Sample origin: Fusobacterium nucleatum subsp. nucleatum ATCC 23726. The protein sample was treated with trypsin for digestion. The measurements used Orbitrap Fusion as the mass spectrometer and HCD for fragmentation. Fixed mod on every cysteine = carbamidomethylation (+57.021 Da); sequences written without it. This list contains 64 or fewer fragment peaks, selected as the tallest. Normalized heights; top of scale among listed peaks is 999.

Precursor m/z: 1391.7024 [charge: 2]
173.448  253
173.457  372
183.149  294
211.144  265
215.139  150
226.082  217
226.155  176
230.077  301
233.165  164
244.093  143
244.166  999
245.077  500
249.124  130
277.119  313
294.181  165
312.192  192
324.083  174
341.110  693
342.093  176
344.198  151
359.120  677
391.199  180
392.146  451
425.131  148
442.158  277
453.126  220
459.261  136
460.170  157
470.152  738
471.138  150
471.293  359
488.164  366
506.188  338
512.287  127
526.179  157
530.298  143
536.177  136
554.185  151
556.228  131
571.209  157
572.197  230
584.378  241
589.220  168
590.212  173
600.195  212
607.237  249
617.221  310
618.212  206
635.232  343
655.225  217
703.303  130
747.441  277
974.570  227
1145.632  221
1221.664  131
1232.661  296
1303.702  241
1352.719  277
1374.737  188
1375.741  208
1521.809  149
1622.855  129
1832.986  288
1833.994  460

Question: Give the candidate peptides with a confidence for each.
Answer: ENDEFITTPITFAASGNGGLYLGGIPK
Match probability: 99%

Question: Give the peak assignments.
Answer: [(183.149, "internal PI-CO"), (211.144, "internal PI"), (215.139, "internal IT"), (226.082, "b2-H2O"), (226.155, "y2-H2O"), (230.077, "internal ND"), (244.093, "b2"), (244.166, "y2"), (245.077, "internal DE"), (249.124, "internal TF"), (277.119, "internal EF"), (294.181, "internal TPI-H2O"), (312.192, "internal TPI"), (341.110, "b3-H2O"), (342.093, "b3-NH3"), (359.120, "b3"), (391.199, "internal TFAA"), (392.146, "internal DEF"), (459.261, "internal PITF"), (460.170, "a4"), (470.152, "b4-H2O"), (471.138, "b4-NH3"), (471.293, "y5"), (488.164, "b4"), (506.188, "internal NDEF"), (530.298, "internal PITFA"), (584.378, "y6"), (607.237, "a5"), (617.221, "b5-H2O"), (635.232, "b5"), (747.441, "y7"), (974.570, "y10"), (1145.632, "y12"), (1232.661, "y13"), (1303.702, "y14"), (1374.737, "y15"), (1375.741, "y15 M+1"), (1521.809, "y16"), (1622.855, "y17"), (1832.986, "y19"), (1833.994, "y19 M+1")]

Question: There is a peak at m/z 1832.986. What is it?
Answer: Ion: y19. m/z: 1832.986. Corresponds to the last 19 residues (PITFAASGNGGLYLGGIPK), charge 1+.

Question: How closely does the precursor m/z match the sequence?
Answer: Calculated m/z 1391.7003 implies an error of +1.5 ppm.

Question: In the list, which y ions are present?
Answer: y2, y5, y6, y7, y10, y12, y13, y14, y15, y16, y17 and y19.